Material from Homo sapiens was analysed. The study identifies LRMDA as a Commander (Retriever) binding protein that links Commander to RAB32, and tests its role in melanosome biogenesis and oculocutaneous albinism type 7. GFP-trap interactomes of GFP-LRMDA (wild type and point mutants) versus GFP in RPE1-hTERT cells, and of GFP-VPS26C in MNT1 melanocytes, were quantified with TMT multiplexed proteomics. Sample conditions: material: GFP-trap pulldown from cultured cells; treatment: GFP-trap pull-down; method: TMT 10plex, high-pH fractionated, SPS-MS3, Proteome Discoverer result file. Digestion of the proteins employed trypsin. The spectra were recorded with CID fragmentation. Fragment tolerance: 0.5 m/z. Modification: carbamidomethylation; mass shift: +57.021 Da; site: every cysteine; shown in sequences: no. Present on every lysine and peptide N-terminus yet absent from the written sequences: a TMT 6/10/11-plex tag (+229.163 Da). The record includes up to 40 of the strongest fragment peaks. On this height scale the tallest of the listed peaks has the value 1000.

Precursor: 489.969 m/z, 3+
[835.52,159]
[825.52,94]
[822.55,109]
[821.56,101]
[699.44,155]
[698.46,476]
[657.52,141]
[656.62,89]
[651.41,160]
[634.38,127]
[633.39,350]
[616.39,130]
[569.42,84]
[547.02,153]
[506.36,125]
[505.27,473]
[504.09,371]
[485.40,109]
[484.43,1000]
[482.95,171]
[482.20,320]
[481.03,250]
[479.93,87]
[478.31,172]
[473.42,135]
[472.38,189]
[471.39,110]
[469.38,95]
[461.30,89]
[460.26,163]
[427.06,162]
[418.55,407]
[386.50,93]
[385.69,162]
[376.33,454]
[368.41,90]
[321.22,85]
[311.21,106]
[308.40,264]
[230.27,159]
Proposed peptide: LILEHQEK [secure, 99%]
Modifications: only the fixed ones
Formula: C61[13C]8H116N14[15N]2O18
Matched intensity: 44%
Organism: Homo sapiens
Residues whose order the peaks leave open: L1-L3
Ion assignments:
[835.52,159] "b5+"
[825.52,94] "unassigned"
[822.55,109] "unassigned"
[821.56,101] "unassigned"
[699.44,155] "b4+ 13C"
[698.46,476] "b4+"
[657.52,141] "unassigned"
[656.62,89] "unassigned"
[651.41,160] "unassigned"
[634.38,127] "y3+ 13C"
[633.39,350] "y3+"
[616.39,130] "y3-NH3+"
[569.42,84] "b3+"
[547.02,153] "b7++"
[506.36,125] "y2+ 13C"
[505.27,473] "y2+"
[504.09,371] "unassigned"
[485.40,109] "unassigned"
[484.43,1000] "unassigned"
[482.95,171] "unassigned"
[482.20,320] "b6++"
[481.03,250] "unassigned"
[479.93,87] "unassigned"
[478.31,172] "unassigned"
[473.42,135] "unassigned"
[472.38,189] "unassigned"
[471.39,110] "unassigned"
[469.38,95] "unassigned"
[461.30,89] "unassigned"
[460.26,163] "unassigned"
[427.06,162] "unassigned"
[418.55,407] "b5++"
[386.50,93] "unassigned"
[385.69,162] "y4++"
[376.33,454] "y1+"
[368.41,90] "unassigned"
[321.22,85] "unassigned"
[311.21,106] "unassigned"
[308.40,264] "unassigned"
[230.27,159] "unassigned"